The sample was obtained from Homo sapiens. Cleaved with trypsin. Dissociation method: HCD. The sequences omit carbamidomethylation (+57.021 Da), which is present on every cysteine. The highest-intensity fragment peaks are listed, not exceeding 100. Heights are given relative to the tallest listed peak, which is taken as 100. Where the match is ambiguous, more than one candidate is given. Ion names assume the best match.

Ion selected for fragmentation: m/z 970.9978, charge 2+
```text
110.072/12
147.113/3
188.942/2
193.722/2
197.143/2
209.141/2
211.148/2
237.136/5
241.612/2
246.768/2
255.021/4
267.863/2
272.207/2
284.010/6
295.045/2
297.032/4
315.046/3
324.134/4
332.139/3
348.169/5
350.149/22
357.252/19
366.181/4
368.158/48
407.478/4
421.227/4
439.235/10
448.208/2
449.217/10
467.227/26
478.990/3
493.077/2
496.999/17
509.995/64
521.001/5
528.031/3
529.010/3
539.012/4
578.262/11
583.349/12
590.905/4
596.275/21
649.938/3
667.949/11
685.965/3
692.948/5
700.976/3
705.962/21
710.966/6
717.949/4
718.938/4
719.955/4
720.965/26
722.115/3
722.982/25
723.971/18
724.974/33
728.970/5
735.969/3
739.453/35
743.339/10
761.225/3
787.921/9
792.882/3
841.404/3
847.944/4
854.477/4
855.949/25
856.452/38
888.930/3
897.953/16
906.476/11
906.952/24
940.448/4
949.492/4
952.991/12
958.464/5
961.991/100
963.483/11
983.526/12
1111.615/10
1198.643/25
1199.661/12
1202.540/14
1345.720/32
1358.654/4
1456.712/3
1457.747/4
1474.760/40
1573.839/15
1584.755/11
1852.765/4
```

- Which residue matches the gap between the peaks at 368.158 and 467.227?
  Difference 99.069, in line with valine (V) (residue mass 99.068).

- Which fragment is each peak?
  147.113 y1; 357.252 y3; 583.349 y5; 739.453 y6; 854.477 y7; 983.526 y8; 1111.615 y9; 1198.643 y10; 1345.720 y11; 1474.760 y12; 1573.839 y13; 855.949 y14^2; 906.476 y15^2; 368.158 b3; 467.227 b4; 596.275 b5; 743.339 b6; 958.464 b8; 1202.540 b10; 1358.654 b11; 1584.755 b13; 792.882 b13^2; 841.404 b14^2; 897.953 b15^2; 1457.747 y12-17; 350.149 b3-18; 449.217 b4-18; 578.262 b5-18; 940.448 b8-18; 888.930 b15-18^2; 439.235 a4; 961.991 precursor-18^2; 209.141 HV-28 internal; 211.148 PI internal; 237.136 HV internal; 348.169 HVE-18 internal; 366.181 HVE internal; 110.072 imm H; 856.452 y14^2+i

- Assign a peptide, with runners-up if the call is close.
  ETHVEFSKEDRPEPIK
Chance of being right: 99%

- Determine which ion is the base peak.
  At m/z 961.991: precursor-18^2, corresponding to the whole peptide after loss of water.